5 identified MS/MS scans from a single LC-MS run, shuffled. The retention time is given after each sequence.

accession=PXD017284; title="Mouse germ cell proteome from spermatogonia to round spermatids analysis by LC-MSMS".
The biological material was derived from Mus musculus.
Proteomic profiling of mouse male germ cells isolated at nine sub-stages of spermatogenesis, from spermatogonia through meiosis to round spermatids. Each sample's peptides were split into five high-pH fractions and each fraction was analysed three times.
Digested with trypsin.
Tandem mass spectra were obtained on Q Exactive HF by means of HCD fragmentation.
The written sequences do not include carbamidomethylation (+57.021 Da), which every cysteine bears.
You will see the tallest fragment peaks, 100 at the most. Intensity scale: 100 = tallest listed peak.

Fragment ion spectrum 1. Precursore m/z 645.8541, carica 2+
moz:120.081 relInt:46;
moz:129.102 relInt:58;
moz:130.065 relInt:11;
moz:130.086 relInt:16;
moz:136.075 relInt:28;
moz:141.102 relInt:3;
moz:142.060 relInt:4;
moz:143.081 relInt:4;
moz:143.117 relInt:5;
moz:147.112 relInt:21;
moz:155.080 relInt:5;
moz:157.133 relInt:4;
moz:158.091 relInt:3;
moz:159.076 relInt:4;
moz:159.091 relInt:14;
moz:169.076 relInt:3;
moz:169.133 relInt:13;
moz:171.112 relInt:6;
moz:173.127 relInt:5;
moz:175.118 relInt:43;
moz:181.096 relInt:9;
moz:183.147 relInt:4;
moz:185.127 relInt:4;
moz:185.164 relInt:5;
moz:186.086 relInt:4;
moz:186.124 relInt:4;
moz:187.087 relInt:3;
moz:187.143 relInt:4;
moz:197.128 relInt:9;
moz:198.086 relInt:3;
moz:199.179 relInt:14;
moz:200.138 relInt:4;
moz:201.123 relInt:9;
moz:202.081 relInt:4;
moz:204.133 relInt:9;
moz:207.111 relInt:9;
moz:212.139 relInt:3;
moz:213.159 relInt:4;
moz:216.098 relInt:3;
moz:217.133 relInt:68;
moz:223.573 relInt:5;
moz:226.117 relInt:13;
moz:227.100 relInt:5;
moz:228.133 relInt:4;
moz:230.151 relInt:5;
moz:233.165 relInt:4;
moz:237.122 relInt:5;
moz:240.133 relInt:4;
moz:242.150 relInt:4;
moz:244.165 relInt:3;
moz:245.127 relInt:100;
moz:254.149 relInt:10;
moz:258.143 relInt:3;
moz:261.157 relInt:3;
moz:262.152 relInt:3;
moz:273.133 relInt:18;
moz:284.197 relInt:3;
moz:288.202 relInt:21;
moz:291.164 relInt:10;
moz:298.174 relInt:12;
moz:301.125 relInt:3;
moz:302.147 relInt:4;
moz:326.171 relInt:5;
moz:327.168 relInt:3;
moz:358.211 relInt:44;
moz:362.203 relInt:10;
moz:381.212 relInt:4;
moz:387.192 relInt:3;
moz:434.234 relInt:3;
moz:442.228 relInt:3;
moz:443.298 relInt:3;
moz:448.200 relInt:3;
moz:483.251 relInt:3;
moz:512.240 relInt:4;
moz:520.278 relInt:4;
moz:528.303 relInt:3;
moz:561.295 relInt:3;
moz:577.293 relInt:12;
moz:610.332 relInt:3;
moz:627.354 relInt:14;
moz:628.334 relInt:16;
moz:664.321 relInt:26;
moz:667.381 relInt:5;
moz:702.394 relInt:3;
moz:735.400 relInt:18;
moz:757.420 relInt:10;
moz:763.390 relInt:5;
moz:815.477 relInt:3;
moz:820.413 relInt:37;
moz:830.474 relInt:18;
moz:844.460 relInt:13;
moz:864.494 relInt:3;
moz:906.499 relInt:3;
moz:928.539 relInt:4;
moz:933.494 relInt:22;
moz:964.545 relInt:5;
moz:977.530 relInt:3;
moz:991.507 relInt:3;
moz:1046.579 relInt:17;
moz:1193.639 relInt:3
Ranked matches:
1. PFLIGVSGGTASGK - almost certain, 99%
Fragment assignments:
120.08,immonium F
129.10,y1-H2O
130.09,y1-NH3
143.12,internal IG-CO
147.11,y1
159.08,internal GT
171.11,internal IG
186.12,y2-H2O
198.09,internal GGT-H2O
202.08,internal SGG
204.13,y2
216.10,internal GGT
217.13,a2
233.17,internal FL-CO
245.13,b2
261.16,internal FL
284.20,internal LIG
291.16,y3
358.21,b3
362.20,y4
577.29,y7
664.32,y8
763.39,y9
820.41,y10
933.49,y11
1046.58,y12
1193.64,y13
RT: 54.4 min

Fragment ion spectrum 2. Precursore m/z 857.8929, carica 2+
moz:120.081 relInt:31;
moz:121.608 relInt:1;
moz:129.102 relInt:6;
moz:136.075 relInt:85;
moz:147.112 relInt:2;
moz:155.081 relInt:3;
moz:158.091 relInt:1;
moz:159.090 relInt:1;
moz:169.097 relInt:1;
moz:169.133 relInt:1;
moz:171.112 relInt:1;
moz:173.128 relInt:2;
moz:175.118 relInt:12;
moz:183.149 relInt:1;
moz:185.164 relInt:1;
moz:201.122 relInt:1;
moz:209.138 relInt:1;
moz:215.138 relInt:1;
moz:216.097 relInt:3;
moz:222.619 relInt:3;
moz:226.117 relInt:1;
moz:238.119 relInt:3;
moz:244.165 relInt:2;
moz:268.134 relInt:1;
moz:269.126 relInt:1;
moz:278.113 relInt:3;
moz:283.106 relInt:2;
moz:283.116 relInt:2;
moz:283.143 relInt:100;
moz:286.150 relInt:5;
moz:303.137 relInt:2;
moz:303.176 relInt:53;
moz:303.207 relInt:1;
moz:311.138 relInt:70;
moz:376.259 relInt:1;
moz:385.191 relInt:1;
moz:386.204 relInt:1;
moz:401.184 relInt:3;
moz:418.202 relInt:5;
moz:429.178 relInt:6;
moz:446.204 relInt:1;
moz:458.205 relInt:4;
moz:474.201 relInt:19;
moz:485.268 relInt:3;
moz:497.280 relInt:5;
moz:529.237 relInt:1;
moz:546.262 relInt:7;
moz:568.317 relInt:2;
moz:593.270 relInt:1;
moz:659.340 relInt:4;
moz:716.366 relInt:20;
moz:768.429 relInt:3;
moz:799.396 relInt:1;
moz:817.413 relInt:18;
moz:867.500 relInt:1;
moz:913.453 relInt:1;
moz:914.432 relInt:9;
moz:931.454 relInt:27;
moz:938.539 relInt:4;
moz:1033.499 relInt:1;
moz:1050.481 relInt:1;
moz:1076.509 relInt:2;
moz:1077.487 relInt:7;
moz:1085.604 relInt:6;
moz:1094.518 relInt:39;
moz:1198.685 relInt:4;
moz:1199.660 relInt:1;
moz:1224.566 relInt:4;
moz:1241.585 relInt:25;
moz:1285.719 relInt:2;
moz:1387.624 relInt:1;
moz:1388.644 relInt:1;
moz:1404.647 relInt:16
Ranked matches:
1. YFYFYNTGLQN[+0.9840]QR - almost certain, 99%
Fragment assignments:
120.08,immonium F
136.08,immonium Y
158.09,y1-NH3
171.11,internal GL
175.12,y1
216.10,internal NT
278.11,internal YN
283.14,a2
286.15,y2-NH3
303.18,y2
311.14,b2
386.20,internal NTGL
418.20,y3
446.20,a3
458.21,internal FYF
474.20,b3
529.24,y4-NH3
546.26,y4
659.34,y5
716.37,y6
799.40,y7-H2O
817.41,y7
913.45,y8-H2O
914.43,y8-NH3
931.45,y8
1076.51,y9-H2O
1077.49,y9-NH3
1094.52,y9
1224.57,y10-NH3
1241.59,y10
1387.62,y11-NH3
1404.65,y11
RT: 69.8 min

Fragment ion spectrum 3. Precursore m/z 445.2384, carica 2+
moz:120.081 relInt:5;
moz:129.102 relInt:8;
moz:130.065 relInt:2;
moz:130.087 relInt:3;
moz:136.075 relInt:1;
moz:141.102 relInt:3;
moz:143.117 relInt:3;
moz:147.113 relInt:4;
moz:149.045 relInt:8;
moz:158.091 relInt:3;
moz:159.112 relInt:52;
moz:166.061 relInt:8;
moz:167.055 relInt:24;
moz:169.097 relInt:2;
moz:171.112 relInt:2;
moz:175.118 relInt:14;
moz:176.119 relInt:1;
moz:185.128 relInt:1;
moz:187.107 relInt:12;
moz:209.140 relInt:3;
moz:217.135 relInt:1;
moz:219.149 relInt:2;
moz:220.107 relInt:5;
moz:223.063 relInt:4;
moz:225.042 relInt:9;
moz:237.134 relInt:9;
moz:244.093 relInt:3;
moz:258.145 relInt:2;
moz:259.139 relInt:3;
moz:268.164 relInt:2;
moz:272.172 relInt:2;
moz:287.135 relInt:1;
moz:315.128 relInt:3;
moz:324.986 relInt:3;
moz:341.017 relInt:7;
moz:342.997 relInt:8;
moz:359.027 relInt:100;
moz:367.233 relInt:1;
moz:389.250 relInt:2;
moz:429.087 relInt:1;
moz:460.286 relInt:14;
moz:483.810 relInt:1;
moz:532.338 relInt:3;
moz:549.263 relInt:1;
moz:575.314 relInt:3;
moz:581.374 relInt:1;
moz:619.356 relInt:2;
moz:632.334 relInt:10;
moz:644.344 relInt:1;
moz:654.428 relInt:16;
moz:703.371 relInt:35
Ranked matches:
1. SVAGDALTR - almost certain, 99%
Fragment assignments:
158.09,y1-NH3
159.11,a2
169.10,b2-H2O
175.12,y1
187.11,b2
244.09,internal AGD
258.15,b3
259.14,y2-NH3
315.13,internal AGDA
389.25,y3
460.29,y4
575.31,y5
632.33,y6
703.37,y7
RT: 24.2 min

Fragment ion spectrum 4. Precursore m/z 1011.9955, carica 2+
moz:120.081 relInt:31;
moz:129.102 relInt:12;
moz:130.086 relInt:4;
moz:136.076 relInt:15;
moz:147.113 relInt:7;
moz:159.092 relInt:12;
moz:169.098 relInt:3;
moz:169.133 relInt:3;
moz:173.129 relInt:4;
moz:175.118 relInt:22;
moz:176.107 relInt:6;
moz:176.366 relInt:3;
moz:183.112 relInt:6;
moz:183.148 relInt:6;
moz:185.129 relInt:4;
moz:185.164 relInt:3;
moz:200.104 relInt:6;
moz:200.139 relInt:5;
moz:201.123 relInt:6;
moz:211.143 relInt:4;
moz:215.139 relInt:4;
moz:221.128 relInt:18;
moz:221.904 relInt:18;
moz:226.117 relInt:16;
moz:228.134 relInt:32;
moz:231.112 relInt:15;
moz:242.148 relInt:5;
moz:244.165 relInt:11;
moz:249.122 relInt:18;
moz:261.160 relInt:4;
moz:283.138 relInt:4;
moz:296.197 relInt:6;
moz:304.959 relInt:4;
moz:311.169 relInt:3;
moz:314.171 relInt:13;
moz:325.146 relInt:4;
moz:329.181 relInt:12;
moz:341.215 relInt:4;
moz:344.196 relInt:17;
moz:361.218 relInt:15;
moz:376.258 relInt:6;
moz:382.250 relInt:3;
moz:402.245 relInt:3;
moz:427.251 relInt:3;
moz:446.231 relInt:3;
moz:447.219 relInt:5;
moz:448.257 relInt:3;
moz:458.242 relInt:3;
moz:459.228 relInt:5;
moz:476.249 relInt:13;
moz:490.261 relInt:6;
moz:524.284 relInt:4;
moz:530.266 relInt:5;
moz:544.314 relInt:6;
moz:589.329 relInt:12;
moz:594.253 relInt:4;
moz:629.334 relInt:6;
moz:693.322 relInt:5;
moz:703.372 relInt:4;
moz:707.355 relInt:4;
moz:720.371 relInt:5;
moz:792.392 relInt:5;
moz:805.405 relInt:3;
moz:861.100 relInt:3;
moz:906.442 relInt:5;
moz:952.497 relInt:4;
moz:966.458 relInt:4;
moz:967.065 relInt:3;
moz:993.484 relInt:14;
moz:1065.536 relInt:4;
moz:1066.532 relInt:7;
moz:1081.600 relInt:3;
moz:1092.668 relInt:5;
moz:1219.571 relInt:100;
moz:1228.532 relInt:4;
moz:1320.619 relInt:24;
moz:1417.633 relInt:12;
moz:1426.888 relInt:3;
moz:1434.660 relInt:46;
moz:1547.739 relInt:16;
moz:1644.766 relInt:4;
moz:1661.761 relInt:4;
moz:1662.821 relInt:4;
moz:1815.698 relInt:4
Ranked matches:
1. FTLNLNTPESWMVESVR - almost certain, 99%
Fragment assignments:
120.08,immonium F
159.09,immonium W
175.12,y1
200.14,internal LN-CO
215.14,internal TL
221.13,a2
228.13,internal LN
231.11,b2-H2O
249.12,b2
311.17,internal TLN-H2O
329.18,internal TLN
341.22,internal LNL
344.20,b3-H2O
361.22,y3
448.26,a4
458.24,b4-H2O
459.23,b4-NH3
476.25,b4
490.26,y4
589.33,b5
703.37,b6
720.37,y6
906.44,y7
993.48,y8
1219.57,y10
1320.62,y11
1417.63,b12-NH3
1434.66,b12
1547.74,y13
1644.77,b14-H2O
RT: 81.8 min

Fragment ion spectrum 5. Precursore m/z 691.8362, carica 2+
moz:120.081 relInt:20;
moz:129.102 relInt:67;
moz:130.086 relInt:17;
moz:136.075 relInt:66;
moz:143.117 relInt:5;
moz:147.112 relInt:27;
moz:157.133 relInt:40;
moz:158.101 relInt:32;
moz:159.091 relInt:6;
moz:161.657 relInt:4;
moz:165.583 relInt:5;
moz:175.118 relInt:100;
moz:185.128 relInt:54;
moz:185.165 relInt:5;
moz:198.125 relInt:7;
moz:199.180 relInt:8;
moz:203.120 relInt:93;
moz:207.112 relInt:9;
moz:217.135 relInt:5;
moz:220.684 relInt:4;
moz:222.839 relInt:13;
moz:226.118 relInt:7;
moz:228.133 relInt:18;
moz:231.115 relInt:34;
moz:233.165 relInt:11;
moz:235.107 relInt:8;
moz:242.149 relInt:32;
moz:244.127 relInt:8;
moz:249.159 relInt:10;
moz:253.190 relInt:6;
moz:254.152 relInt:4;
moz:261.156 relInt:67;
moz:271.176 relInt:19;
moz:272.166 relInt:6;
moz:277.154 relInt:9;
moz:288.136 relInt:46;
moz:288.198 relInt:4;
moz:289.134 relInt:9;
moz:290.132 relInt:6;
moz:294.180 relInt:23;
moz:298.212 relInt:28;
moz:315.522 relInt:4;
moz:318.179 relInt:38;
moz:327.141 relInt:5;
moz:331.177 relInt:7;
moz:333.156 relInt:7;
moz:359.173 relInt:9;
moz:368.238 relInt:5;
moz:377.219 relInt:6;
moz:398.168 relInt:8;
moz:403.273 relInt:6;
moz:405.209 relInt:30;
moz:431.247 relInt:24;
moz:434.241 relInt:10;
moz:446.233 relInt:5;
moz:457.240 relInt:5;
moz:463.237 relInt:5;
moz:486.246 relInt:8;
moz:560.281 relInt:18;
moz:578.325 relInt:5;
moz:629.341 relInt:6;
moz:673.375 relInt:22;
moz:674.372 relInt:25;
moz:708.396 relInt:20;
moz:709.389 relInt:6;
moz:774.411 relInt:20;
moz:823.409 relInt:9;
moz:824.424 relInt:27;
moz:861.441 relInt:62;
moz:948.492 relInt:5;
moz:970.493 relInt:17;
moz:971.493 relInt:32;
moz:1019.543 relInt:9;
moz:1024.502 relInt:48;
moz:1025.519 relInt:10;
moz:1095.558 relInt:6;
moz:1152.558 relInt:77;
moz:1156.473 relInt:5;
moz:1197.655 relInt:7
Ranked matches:
1. MVGAYSTLEGAQR - almost certain, 99%
Fragment assignments:
136.08,immonium Y
175.12,y1
203.12,a2
228.13,internal VGA
231.12,b2
288.14,b3
331.18,a4
359.17,b4
560.28,y5
774.41,y7
823.41,b8
861.44,y8
1024.50,y9
1095.56,y10
1152.56,y11
RT: 40.8 min